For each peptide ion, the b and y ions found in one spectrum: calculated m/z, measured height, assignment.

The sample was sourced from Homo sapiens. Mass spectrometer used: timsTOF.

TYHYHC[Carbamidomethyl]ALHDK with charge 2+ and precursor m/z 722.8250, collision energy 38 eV
262.140,45.87% y2
399.199,57.37% y3
402.177,100.00% b3
512.283,44.70% y4
565.241,17.65% b4
583.320,22.35% y5
702.299,58.25% b5
743.350,22.06% y6
862.330,19.41% b6
880.409,67.33% y7
933.367,31.47% b7
1043.473,60.60% y8
1046.451,8.83% b8
1180.532,17.65% y9
1183.510,30.00% b9

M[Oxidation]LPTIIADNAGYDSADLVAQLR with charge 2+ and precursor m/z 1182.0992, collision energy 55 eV
261.127,28.00% b2
288.203,38.28% y2
416.262,42.85% y3
459.227,35.42% b4
487.299,35.42% y4
572.311,22.29% b5
586.367,42.29% y5
685.395,50.29% b6
699.451,31.42% y6
756.432,39.43% b7
814.478,46.85% y7
871.459,31.42% b8
885.515,33.72% y8
972.547,32.01% y9
985.502,5.71% b9
1056.539,34.28% b10
1087.574,100.00% y10
1113.561,34.86% b11
1250.638,29.71% y11
1307.659,6.29% y12
1378.696,10.28% y13
1678.803,38.87% y16

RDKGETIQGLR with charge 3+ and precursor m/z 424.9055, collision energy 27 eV
400.230,35.74% b3
457.252,51.32% b4
473.283,100.00% y4
549.799,51.32% b10++
586.294,42.48% b5
586.367,35.74% y5
687.342,55.42% b6
687.415,21.24% y6

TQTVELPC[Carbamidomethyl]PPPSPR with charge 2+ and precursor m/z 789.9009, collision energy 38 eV
272.172,34.40% y2
331.161,30.83% b3
359.204,32.98% y3
553.309,7.89% y5
559.272,34.06% b5
650.362,26.17% y6
672.356,15.42% b6
810.393,7.53% y7
907.445,100.00% y8
929.440,14.70% b8
1020.530,10.03% y9
1149.572,32.98% y10
1248.641,3.58% y11
1349.688,17.20% y12

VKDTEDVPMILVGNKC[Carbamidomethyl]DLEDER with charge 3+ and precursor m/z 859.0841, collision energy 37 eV
304.162,48.02% y2
444.245,34.64% b4
548.231,38.57% y4
573.288,45.68% b5
618.270,48.02% y10++
621.326,71.63% b11++
661.315,64.55% y5
670.860,100.00% b12++
688.315,16.54% b6
776.342,18.12% y6
780.888,76.37% y13++
787.383,42.53% b7
894.935,92.14% y15++
944.469,44.09% y16++
1001.982,60.64% y17++
1015.477,62.21% b9
1064.468,7.09% y8
1128.561,33.86% b10
1136.545,61.43% b20++
1174.541,44.09% y20++
1178.511,18.90% y9
1235.532,37.79% y10
1241.645,59.03% b11
1334.600,17.32% y11